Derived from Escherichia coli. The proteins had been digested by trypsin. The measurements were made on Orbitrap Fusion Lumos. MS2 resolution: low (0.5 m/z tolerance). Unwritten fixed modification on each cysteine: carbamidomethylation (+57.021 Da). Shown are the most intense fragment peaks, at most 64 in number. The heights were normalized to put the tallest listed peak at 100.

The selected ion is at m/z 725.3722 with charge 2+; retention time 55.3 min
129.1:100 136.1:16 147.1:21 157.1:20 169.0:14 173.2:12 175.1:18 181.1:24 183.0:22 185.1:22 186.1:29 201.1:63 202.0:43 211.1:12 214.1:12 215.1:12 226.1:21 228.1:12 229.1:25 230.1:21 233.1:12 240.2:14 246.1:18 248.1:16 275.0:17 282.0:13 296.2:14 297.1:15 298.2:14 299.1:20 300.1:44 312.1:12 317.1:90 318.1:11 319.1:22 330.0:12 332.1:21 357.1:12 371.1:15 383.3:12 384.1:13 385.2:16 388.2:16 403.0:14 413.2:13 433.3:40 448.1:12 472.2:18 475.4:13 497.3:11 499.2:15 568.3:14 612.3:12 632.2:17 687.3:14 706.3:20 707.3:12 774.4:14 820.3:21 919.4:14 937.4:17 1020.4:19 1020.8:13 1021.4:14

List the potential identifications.
#1 SNDLTVNCLTGKK (secure)

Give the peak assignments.
- 129.1: y1-H2O
- 147.1: y1
- 185.1: b2-NH3
- 275.0: y2
- 299.1: b3-H2O
- 300.1: b3-NH3
- 317.1: b3
- 332.1: y3
- 413.2: b4-NH3
- 433.3: y4
- 612.3: b6-H2O
- 706.3: y6
- 707.3: y6 iso1
- 820.3: y7
- 919.4: y8
- 1020.4: y9

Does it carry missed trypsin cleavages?
1 found, after K12.

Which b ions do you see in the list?
b3.

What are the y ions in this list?
y1, y2, y3, y4, y6, y7, y8 and y9.

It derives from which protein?
Large ribosomal subunit assembly factor BipA (bipA, P0A3B3), residues 530 to 542.